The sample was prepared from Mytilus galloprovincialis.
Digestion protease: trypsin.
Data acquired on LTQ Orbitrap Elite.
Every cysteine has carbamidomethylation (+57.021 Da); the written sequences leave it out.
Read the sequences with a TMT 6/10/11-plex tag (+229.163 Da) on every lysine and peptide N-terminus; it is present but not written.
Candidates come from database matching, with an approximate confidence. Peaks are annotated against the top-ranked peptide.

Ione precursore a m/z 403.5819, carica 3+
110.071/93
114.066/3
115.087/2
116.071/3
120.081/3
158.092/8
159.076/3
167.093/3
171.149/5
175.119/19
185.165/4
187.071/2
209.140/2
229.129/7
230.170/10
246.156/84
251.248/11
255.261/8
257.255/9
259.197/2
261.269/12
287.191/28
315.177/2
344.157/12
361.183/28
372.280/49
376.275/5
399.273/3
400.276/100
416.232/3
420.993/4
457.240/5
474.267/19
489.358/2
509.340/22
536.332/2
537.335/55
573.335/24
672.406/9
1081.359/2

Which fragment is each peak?
y1 +R 175.119
y2 +A 246.156
y3 +N[Deamidated] 361.183
y4 +I 474.267
y5 +V 573.335
y6 +V 672.406
b1 +G 287.191
b2 +I 400.276
b3 +H 537.335
y1-NH3 158.092
y2-NH3 229.129
y3-NH3 344.157
y4-NH3 457.240
a1 259.197
a2 372.280
a3 509.340
internal N[Deamidated]A-CO 159.076
internal N[Deamidated]A 187.071
Imm-H 110.071
intact tag 230.170

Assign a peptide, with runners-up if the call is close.
GIHVVIN[Deamidated]AR
Est. probability: 99%
Not ruled out: nothing close

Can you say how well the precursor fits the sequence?
Error -0.1 ppm vs. calculated m/z 403.5819.